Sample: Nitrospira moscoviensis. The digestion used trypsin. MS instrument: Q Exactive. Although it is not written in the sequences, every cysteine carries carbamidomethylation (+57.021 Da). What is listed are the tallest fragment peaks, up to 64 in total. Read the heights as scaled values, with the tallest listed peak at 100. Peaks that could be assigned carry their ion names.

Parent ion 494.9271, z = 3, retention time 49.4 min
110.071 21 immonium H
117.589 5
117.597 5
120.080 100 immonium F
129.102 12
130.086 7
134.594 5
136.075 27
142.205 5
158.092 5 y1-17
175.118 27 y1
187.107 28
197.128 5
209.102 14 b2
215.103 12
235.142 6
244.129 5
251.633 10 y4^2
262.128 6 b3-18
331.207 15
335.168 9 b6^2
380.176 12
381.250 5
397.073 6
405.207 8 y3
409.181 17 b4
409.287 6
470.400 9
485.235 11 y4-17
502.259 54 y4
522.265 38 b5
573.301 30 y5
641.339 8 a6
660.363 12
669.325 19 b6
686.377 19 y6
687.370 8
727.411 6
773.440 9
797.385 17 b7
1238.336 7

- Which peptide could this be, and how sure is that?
  HAAELFQLAPTER - very strong

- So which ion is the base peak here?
  At m/z 120.080: immonium F, corresponding to the immonium ion of phenylalanine.

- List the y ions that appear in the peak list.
  y1, y3, y4, y5 and y6.

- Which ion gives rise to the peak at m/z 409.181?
  Identity of m/z 409.181: b4 - the first 4 residues (HAAE), charge 1+.

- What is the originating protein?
  HIT domain-containing protein (NITMOv2_0795, A0A0K2G8G5), residues 54 to 66.